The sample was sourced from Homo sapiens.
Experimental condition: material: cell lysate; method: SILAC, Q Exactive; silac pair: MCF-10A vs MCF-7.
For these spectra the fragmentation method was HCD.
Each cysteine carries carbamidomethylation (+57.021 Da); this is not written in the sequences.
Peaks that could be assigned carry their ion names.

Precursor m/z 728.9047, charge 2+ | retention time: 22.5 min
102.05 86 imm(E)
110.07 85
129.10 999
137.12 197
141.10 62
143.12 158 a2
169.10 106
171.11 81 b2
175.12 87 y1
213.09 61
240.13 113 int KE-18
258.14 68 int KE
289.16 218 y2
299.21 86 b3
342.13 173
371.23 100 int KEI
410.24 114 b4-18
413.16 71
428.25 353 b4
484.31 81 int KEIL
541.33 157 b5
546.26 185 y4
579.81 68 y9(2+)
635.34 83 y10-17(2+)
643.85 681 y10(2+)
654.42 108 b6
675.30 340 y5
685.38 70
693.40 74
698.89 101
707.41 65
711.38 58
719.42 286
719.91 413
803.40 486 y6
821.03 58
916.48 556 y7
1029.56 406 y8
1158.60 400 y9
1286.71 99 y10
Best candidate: AVKEILKEQENR
Chance of being right: 0.99
Modifications: none | Calculated mass: 1455.8045 Da | Backbone bonds with an ion: 9 of 11 | Precursor neutral mass: 1455.795 Da